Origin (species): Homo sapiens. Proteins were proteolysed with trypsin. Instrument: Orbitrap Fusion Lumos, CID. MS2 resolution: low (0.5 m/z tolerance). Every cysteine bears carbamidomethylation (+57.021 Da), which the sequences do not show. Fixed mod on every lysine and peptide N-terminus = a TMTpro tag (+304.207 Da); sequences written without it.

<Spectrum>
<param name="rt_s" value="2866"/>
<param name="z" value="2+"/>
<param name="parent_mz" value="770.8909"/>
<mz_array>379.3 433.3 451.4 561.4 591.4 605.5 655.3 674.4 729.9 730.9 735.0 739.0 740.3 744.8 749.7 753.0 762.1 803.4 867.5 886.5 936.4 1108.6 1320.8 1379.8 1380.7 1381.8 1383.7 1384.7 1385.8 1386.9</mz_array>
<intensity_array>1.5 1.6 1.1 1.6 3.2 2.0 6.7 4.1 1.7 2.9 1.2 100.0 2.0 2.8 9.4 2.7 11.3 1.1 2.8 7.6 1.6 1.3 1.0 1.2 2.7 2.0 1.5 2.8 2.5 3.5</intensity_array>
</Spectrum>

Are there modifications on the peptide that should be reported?
Yes, list oxidation on M6.

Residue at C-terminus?
Arginine, i.e. R.

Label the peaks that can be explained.
y3+ +FGR 379.3
y5+ +M(ox)E 655.3
y7+ +PD 867.5
b1+ +Q 433.3
b2+ +Q 561.4
b3+ +L 674.4
b5+ +PD 886.5
prec-H2O++ 762.1

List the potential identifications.
QQLPDM(ox)EFGR
Posterior probability: 99%